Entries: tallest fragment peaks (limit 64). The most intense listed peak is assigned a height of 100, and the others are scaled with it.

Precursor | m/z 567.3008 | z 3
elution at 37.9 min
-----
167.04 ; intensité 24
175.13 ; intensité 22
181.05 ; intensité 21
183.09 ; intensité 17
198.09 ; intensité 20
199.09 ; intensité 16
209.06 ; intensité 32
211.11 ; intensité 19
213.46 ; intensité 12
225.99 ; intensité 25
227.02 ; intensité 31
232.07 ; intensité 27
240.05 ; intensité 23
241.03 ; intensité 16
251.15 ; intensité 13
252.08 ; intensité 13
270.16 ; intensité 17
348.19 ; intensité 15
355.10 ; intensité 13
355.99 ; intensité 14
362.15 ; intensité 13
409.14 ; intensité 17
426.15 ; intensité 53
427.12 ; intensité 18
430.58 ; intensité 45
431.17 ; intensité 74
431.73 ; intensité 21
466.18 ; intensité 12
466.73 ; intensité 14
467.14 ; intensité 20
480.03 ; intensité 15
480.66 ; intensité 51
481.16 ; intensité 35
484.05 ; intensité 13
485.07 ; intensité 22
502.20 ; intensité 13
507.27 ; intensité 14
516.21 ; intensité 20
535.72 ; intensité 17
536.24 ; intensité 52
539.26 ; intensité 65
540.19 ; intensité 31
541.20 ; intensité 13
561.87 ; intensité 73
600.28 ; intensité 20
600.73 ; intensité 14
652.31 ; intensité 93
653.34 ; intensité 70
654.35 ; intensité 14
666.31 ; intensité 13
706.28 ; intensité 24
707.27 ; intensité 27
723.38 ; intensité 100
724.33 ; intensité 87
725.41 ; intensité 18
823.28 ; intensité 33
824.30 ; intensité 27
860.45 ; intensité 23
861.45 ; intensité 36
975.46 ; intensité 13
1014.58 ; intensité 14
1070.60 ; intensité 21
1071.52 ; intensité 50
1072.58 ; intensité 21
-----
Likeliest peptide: QDEEKPLHALLH(+57.02)GR 0.90
Mods: carbamidomethylation on H12
Precursor mass error: +0.2 ppm
Matched intensity: 41%
Bond coverage: 9 of 13
Interpreted peaks: y1 (175.13); b2-H2O (225.99); b2-NH3 (227.02); y2 (232.07); y4++ (270.16); b3-H2O (355.10); y6++ (362.15); y3-NH3 (409.14); y3 (426.15); y3 isotope (427.12); y7++ (431.17); b4-NH3 (485.07); b4 (502.20); y9++ (536.24); y4 (539.26); y4 isotope (540.19); y10++ (600.28); y5 (652.31); y6 (723.38); y7 (860.45); y9 (1070.60)

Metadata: Digestion: trypsin. Fragmentation by HCD. Fragment masses are of low resolution, good to about 0.5 m/z.